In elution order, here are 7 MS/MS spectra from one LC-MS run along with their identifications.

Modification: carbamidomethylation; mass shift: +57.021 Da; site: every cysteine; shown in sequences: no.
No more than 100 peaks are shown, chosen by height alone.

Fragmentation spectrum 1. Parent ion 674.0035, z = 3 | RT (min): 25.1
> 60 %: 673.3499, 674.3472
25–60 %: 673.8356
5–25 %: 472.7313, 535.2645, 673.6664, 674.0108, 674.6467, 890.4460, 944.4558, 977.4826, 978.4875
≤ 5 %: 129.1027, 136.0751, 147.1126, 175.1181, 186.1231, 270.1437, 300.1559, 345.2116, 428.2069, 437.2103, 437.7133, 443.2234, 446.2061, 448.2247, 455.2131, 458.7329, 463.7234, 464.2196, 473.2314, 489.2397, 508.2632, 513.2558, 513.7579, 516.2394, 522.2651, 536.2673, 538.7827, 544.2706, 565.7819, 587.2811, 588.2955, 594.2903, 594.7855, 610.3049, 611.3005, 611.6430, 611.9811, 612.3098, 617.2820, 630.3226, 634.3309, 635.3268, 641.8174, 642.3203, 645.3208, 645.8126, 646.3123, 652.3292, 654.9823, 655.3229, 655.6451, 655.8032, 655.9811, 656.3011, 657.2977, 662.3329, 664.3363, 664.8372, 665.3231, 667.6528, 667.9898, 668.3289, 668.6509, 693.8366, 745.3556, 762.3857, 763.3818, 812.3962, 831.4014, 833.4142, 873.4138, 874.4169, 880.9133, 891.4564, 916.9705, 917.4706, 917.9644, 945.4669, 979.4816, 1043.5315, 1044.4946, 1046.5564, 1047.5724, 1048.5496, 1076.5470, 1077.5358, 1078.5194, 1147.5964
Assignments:
y1 175.1181
b9-H2O++ 428.2069
b9++ 437.2103
b9++ M+1 437.7133
y3 448.2247
b10-H2O++ 463.7234
b10++ 472.7313
b10++ M+1 473.2314
y9++ 489.2397
b11-H2O++ 513.2558
b11-H2O++ M+1 513.7579
b11++ 522.2651
y4 535.2645
y4 M+1 536.2673
y10++ 538.7827
b12++ 565.7819
b6 587.2811
b13++ 594.2903
y5 634.3309
prec-H2O+++ 667.9898
prec-H2O+++ M+1 668.3289
b15++ 693.8366
b8 745.3556
y6 762.3857
y7 833.4142
b9 873.4138
b9 M+1 874.4169
y8 890.4460
y8 M+1 891.4564
b10 944.4558
b10 M+1 945.4669
y9 977.4826
y9 M+1 978.4875
b11 1043.5315
y10 1076.5470
y11 1147.5964
Best hit: SSRAGQTGQAVSGAQVSSWR (prob. 0.99)
Modifications: none | Order not shown by the fragments: S1-Q6, T7-G8, S18-W19

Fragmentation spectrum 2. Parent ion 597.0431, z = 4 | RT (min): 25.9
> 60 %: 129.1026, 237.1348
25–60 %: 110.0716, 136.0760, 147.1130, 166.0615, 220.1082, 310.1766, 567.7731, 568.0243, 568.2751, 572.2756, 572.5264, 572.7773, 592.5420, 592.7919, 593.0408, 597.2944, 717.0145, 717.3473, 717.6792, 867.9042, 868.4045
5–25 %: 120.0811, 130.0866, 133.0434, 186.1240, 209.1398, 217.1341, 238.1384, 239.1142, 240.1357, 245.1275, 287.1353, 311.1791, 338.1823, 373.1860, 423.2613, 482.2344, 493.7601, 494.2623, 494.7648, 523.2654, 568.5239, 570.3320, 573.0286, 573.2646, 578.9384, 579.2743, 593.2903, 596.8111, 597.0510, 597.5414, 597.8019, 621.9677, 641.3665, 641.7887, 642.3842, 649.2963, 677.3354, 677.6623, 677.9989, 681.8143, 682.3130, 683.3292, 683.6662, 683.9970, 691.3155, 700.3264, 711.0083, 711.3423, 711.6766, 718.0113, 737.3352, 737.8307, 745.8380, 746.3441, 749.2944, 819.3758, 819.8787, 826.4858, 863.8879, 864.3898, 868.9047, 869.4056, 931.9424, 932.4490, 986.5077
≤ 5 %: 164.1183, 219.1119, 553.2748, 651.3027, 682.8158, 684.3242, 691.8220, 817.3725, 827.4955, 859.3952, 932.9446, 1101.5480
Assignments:
imm. H 110.0716
imm. F 120.0811
y1-H2O 129.1026
y1-NH3 130.0866
imm. C(cam) 133.0434
imm. Y 136.0760
y1 147.1130
int. GK 186.1240
a2 209.1398
int. PF-CO 217.1341
int. AF 219.1119
b2 237.1348
b2 M+1 238.1384
int. HT 239.1142
int. PF 245.1275
int. TGQ 287.1353
y2 310.1766
y2 M+1 311.1791
b3 338.1823
int. PFQ 373.1860
y3 423.2613
y8++ 493.7601
y8++ M+1 494.2623
y8++ M+2 494.7648
b5 523.2654
y4 570.3320
y19++++ 572.2756
y19++++ M+1 572.5264
y19++++ M+2 572.7773
y19++++ M+3 573.0286
y14+++ 578.9384
y14+++ M+1 579.2743
prec-H2O++++ 592.5420
prec-NH3++++ 592.7919
prec-NH3++++ M+1 593.0408
prec-NH3++++ M+2 593.2903
y5 641.3665
y11++ 681.8143
y11++ M+1 682.3130
y11++ M+2 682.8158
y17+++ 683.3292
y17+++ M+1 683.6662
y17+++ M+2 683.9970
b12-H2O++ 691.3155
b12-H2O++ M+1 691.8220
b12++ 700.3264
y18+++ 717.0145
y18+++ M+1 717.3473
y18+++ M+2 717.6792
y18+++ M+3 718.0113
y12-NH3++ 737.3352
y12-NH3++ M+1 737.8307
y12++ 745.8380
y12++ M+1 746.3441
int. PFQCTD 749.2944
y13++ 819.3758
y13++ M+1 819.8787
y7 826.4858
y7 M+1 827.4955
y14-NH3++ 859.3952
b15-H2O++ 863.8879
b15-NH3++ 864.3898
y14++ 867.9042
y14++ M+1 868.4045
y14++ M+2 868.9047
y14++ M+3 869.4056
y15++ 931.9424
y15++ M+1 932.4490
y15++ M+2 932.9446
y8 986.5077
y9 1101.5480
Best hit: VHTGQKPFQCTDCGKAFIYK (prob. 0.99)
Modifications: only the fixed ones | Order not shown by the fragments: G4-Q5, C10-T11, G14-K15

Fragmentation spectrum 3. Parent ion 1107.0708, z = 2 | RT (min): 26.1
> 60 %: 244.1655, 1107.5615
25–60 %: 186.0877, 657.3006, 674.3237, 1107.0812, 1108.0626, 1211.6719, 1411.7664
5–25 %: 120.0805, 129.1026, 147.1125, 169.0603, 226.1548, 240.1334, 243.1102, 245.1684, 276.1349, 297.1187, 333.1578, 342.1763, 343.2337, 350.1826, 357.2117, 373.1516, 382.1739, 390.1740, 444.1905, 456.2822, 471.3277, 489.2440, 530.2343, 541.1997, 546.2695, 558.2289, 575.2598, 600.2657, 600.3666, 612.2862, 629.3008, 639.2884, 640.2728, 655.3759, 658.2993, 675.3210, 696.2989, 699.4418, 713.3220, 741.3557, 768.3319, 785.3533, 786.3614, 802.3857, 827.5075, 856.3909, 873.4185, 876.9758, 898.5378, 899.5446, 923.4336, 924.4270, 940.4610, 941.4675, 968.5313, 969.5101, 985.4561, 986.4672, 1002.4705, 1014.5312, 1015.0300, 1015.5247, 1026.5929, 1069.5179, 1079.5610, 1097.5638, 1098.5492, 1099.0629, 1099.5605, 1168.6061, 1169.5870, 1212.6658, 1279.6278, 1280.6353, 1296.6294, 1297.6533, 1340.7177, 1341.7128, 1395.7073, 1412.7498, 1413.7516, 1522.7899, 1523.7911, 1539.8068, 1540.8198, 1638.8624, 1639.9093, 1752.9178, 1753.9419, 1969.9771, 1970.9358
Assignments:
imm. F 120.0805
y1-H2O 129.1026
y1 147.1125
b2-NH3 169.0603
b2 186.0877
y2-H2O 226.1548
int. QN 243.1102
y2 244.1655
y2 M+1 245.1684
int. QF 276.1349
b3 333.1578
int. QNV 342.1763
y3 343.2337
int. VEK 357.2117
b4-NH3 444.1905
int. VEKV 456.2822
y4 471.3277
int. FQNV 489.2440
b5-NH3 558.2289
b5 575.2598
y5 600.3666
b6-NH3 657.3006
b6-NH3 M+1 658.2993
b6 674.3237
b6 M+1 675.3210
y6 699.4418
b7-NH3 785.3533
b7-NH3 M+1 786.3614
b7 802.3857
y7 827.5075
b8-NH3 856.3909
b8 873.4185
y16++ 876.9758
y8 898.5378
y8 M+1 899.5446
b9-NH3 985.4561
b9-NH3 M+1 986.4672
b9 1002.4705
y18++ 1014.5312
y18++ M+1 1015.0300
y18++ M+2 1015.5247
y9 1026.5929
prec-NH3++ 1098.5492
y11 1211.6719
y11 M+1 1212.6658
y12 1340.7177
y12 M+1 1341.7128
y13 1411.7664
y14-NH3 1522.7899
y14-NH3 M+1 1523.7911
y14 1539.8068
y14 M+1 1540.8198
y15 1638.8624
y16 1752.9178
b18 1969.9771
Best hit: GQFQNVQAEGQQAQVEKVPK (prob. 0.99)
Modifications: none | Order not shown by the fragments: G1-Q2, G10-Q11

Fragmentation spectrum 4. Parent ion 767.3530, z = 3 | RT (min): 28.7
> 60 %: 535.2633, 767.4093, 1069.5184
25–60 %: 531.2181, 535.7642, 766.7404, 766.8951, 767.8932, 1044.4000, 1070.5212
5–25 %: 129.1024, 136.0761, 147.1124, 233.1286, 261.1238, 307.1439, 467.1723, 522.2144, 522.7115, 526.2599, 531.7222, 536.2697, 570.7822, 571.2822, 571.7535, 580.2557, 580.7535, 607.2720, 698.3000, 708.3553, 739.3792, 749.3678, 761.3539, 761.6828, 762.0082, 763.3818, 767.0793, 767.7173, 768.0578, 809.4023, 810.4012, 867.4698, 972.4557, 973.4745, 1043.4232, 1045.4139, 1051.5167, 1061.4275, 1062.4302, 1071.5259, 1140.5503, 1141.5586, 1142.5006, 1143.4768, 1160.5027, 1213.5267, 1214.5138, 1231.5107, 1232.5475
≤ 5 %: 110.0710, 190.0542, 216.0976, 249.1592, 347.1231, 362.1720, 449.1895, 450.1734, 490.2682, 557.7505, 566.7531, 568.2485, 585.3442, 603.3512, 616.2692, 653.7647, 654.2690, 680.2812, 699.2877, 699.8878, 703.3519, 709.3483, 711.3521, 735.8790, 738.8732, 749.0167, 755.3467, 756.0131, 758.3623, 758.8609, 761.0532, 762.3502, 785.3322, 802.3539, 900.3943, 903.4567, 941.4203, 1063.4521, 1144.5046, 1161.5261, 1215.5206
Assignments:
imm. H 110.0710
y1-H2O 129.1024
imm. Y 136.0761
y1 147.1124
b2 216.0976
int. PY-CO 233.1286
int. PY 261.1238
y2 307.1439
int. PYT 362.1720
b4-H2O 449.1895
b4-NH3 450.1734
y3 467.1723
int. PYTK 490.2682
b10-H2O++ 522.2144
b10-H2O++ M+1 522.7115
y8-H2O++ 526.2599
b10++ 531.2181
b10++ M+1 531.7222
y8++ 535.2633
y8++ M+1 535.7642
y8++ M+2 536.2697
b5 568.2485
y9++ 570.7822
y9++ M+1 571.2822
b11-H2O++ 571.7535
y4 580.2557
int. PYTKL 603.3512
b12-H2O++ 607.2720
b12++ 616.2692
b6-NH3 698.3000
y5 708.3553
prec-H2O+++ 761.3539
prec-NH3+++ 761.6828
int. PYTKLC 763.3818
b7-NH3 785.3322
b7 802.3539
y6 809.4023
y6 M+1 810.4012
y7 972.4557
b10-H2O 1043.4232
b10-NH3 1044.4000
y8-H2O 1051.5167
b10 1061.4275
b10 M+1 1062.4302
y8 1069.5184
y8 M+1 1070.5212
y8 M+2 1071.5259
y9 1140.5503
y9 M+1 1141.5586
b11-H2O 1142.5006
b11-NH3 1143.4768
b11 1160.5027
b12-H2O 1213.5267
b12-NH3 1214.5138
b12-NH3 M+1 1215.5206
Best hit: QSNHTFSSGDVAPYTKLCCK (prob. 0.99)
Modifications: only the fixed ones | Order not shown by the fragments: Q1-S2, N3-T5, F6-S7, S8-D10

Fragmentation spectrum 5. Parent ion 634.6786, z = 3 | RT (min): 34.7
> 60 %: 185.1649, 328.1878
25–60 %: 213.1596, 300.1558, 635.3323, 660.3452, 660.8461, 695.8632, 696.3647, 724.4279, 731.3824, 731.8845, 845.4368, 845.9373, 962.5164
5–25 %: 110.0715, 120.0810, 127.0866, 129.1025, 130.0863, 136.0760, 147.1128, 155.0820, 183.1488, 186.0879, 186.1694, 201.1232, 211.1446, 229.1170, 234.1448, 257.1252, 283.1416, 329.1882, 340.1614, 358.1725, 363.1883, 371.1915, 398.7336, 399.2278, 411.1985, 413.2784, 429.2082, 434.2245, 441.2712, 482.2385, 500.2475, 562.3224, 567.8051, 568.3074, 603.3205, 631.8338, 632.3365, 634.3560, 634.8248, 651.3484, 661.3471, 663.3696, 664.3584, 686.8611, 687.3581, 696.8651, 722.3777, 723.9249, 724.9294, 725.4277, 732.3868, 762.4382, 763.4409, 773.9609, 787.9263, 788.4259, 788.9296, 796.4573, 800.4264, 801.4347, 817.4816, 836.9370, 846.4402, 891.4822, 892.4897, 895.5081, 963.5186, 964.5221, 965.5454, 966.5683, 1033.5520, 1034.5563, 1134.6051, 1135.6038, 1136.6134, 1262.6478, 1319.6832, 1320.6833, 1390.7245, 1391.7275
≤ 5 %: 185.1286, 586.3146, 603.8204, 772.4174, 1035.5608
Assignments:
y1-H2O 129.1025
y1-NH3 130.0863
y1 147.1128
int. LA 185.1286
a2 185.1649
int. AGG 186.0879
a2 M+1 186.1694
int. VT 201.1232
b2 213.1596
int. DL 229.1170
y2 234.1448
int. AAGG 257.1252
int. DLA 300.1558
b3 328.1878
b3 M+1 329.1882
y3 363.1883
int. DLAA 371.1915
a4 413.2784
y4 434.2245
b4 441.2712
y5 562.3224
y11++ 567.8051
y11++ M+1 568.3074
y12++ 603.3205
y12++ M+1 603.8204
y13++ 631.8338
y13++ M+1 632.3365
y14++ 660.3452
y14++ M+1 660.8461
y14++ M+2 661.3471
y6 663.3696
y15-H2O++ 686.8611
y15-H2O++ M+1 687.3581
y15++ 695.8632
y15++ M+1 696.3647
y15++ M+2 696.8651
y16-H2O++ 722.3777
y16++ 731.3824
y16++ M+1 731.8845
y16++ M+2 732.3868
y7 762.4382
y7 M+1 763.4409
y17++ 787.9263
y17++ M+1 788.4259
y17++ M+2 788.9296
y18++ 845.4368
y18++ M+1 845.9373
y18++ M+2 846.4402
y8 891.4822
y8 M+1 892.4897
y9 962.5164
y9 M+1 963.5186
y9 M+2 964.5221
y10 1033.5520
y10 M+1 1034.5563
y10 M+2 1035.5608
y11 1134.6051
y11 M+1 1135.6038
y11 M+2 1136.6134
y13 1262.6478
y14 1319.6832
y14 M+1 1320.6833
y15 1390.7245
y15 M+1 1391.7275
Best hit: LVDLAAGGATAAEVTKAESK (prob. 0.99)
Modifications: none | Order not shown by the fragments: L1-V2

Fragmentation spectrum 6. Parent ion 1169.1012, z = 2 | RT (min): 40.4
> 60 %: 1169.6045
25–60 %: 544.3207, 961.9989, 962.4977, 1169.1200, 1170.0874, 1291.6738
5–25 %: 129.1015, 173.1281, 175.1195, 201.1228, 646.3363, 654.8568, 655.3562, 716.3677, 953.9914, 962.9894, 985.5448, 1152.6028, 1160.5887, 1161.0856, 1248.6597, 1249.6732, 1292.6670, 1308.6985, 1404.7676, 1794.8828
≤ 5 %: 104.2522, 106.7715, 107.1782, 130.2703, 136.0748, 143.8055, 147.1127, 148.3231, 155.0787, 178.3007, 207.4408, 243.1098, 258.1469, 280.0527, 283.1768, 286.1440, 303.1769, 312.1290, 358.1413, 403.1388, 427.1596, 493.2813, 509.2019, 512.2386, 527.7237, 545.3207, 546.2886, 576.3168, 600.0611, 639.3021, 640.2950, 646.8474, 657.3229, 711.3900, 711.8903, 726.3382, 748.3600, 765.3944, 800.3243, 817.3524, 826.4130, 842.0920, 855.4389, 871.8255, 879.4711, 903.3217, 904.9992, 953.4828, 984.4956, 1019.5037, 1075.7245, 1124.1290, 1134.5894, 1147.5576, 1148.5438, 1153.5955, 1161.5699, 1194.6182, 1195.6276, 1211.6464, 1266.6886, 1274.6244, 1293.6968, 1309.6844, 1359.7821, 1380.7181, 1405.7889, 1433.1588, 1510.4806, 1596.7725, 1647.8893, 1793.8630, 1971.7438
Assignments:
a2 173.1281
y1 175.1195
b2 201.1228
int. NQ 243.1098
y2 303.1769
int. NQC 403.1388
b5-NH3 512.2386
y4 544.3207
y4 M+1 545.3207
b6-H2O 639.3021
b6-NH3 640.2950
y11-NH3++ 646.3363
y11++ 654.8568
y11++ M+1 655.3562
b6 657.3229
y12++ 711.3900
y12++ M+1 711.8903
y6 716.3677
b7-NH3 800.3243
b7 817.3524
y7-NH3 855.4389
y16-NH3++ 953.4828
b17++ 953.9914
y16++ 961.9989
y16++ M+1 962.4977
y8 985.5448
y17++ 1019.5037
prec-NH3++ 1160.5887
prec-NH3++ M+1 1161.0856
y10-NH3 1194.6182
y10-NH3 M+1 1195.6276
y10 1211.6464
y11-NH3 1291.6738
y11-NH3 M+1 1292.6670
y11 1308.6985
y12-NH3 1404.7676
b16 1793.8630
Best hit: SIVDNQCVLPPEIRGDLQQR (prob. 0.99)
Modifications: only the fixed ones | Order not shown by the fragments: S1-I2, N5-Q6, P11-E12, I13-R14, G15-D16

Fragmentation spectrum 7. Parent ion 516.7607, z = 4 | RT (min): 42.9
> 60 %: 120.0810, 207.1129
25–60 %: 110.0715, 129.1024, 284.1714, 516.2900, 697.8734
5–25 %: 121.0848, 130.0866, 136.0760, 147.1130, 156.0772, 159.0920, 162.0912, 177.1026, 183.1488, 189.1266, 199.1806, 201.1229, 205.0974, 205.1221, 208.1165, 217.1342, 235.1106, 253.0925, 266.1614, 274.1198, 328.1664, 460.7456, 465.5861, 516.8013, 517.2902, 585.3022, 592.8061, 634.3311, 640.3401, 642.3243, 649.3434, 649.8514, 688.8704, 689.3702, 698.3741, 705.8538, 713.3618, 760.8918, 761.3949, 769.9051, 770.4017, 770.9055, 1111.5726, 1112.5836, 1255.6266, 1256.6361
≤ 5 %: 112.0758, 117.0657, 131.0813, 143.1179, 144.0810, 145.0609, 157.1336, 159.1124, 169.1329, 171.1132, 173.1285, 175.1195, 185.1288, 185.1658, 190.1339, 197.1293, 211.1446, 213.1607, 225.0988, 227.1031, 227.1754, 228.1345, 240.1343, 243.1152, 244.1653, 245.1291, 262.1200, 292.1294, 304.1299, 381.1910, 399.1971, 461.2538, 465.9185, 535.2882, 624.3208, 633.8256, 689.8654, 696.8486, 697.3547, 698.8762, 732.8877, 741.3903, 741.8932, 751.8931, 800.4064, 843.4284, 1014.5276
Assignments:
imm. H 110.0715
int. SG-CO 117.0657
imm. F 120.0810
imm. F M+1 121.0848
y1-H2O 129.1024
y1-NH3 130.0866
int. SG 145.0609
y1 147.1130
int. LS-CO 173.1285
int. GF-CO 177.1026
int. PL-CO 183.1488
int. LS 201.1229
int. GF 205.0974
a2 207.1129
a2 M+1 208.1165
int. PL 211.1446
int. DH-CO 225.0988
b2 235.1106
int. DH 253.0925
int. GFG 262.1200
y2-H2O 266.1614
int. FSG-H2O 274.1198
y2 284.1714
int. FSG 292.1294
b3-H2O 304.1299
y3-H2O 381.1910
y3 399.1971
y13+++ 465.5861
y13+++ M+1 465.9185
y10++ 535.2882
y5 585.3022
y11++ 592.8061
y6-H2O 624.3208
y12-H2O++ 640.3401
y6 642.3243
y12++ 649.3434
y13-H2O++ 688.8704
y13-H2O++ M+1 689.3702
y13-H2O++ M+2 689.8654
y13++ 697.8734
y13++ M+1 698.3741
y13++ M+2 698.8762
y7 713.3618
y14-NH3++ 732.8877
y14++ 741.3903
y14++ M+1 741.8932
y15-H2O++ 760.8918
y15-NH3++ 761.3949
y15++ 769.9051
y15++ M+1 770.4017
y15++ M+2 770.9055
y8 800.4064
y16++ 843.4284
Best hit: SFSGFGSPLDRLSAGSVDHK (prob. 0.99)
Modifications: none | Order not shown by the fragments: S1-F2, S3-G4, R11-L12, S16-V17

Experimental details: Sample details: run type: standard. Tandem mass spectra were obtained by HCD. Material: synthetic peptides.